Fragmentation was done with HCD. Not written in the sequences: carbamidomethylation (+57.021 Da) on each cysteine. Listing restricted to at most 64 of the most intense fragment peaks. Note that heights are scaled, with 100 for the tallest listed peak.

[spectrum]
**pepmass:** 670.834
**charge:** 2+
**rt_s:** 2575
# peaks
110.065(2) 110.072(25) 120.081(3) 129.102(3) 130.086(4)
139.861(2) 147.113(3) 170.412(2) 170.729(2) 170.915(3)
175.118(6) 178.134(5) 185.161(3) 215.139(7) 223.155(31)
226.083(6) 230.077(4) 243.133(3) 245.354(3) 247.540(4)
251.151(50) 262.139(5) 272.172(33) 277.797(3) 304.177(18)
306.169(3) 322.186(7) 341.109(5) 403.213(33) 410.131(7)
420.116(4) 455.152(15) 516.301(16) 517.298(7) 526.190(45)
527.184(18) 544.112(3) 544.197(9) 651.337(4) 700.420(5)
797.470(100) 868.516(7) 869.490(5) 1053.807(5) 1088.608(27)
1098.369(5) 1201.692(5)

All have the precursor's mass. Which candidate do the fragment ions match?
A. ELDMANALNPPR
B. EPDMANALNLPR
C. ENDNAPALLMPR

Option C: ENDNAPALLMPR. How many b and y ions match? 3 for A, 5 for B and 8 for C.

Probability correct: 99%
Ions assigned: {"175.12": "y1", "226.08": "b2-H2O", "230.08": "internal ND", "272.17": "y2", "341.11": "b3-H2O", "403.21": "y3", "455.15": "b4-H2O", "516.30": "y4", "526.19": "b5-H2O", "527.18": "b5-NH3", "544.20": "b5", "700.42": "y6", "797.47": "y7", "868.52": "y8"}